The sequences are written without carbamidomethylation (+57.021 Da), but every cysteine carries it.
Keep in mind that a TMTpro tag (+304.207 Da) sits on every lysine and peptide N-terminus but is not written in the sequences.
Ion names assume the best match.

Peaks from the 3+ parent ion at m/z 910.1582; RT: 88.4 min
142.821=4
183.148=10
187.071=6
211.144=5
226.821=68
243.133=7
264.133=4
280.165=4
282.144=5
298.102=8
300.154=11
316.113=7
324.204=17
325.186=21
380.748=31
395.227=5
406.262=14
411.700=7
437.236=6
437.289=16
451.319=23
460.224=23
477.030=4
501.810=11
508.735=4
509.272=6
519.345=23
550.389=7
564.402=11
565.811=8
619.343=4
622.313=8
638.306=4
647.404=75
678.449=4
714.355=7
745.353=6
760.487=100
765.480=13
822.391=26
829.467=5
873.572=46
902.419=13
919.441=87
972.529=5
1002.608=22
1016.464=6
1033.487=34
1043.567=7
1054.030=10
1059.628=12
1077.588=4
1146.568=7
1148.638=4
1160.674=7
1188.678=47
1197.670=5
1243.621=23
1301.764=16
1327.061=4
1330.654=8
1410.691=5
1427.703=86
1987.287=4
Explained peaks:
638.306  y5
822.391  y7
411.700  y7++
919.441  y8
460.224  y8++
1033.487  y9
1146.568  y10
1243.621  y11
622.313  y11++
1330.654  y12
1427.703  y13
714.355  y13++
406.262  b1
519.345  b2
647.404  b3
760.487  b4
873.572  b5
1002.608  b6
1059.628  b7
1188.678  b8
1301.764  b9
902.419  y8-NH3
1016.464  y9-NH3
508.735  y9-NH3++
1410.691  y13-NH3
1160.674  a8
183.148  internal LP-CO
187.071  internal EG
211.144  internal LP
243.133  internal LE
264.133  internal PSP-H2O
282.144  internal PSP
298.102  internal EGE-H2O
300.154  internal LEG
316.113  internal EGE
325.186  internal PIN
395.227  internal LPSP
509.272  internal PSPIN
Candidate peptides: {"TIQLLEGELPSPINPPSGCVFR": "99%"}
Modifications: only the fixed ones | Precursor error: -2.3 ppm | Backbone bonds with an ion: 16 of 21 | Residues the ladder does not order: P16-S17, G18-R22

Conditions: Proteins were subjected to digestion with trypsin. Acquisition was done on Orbitrap Fusion Lumos.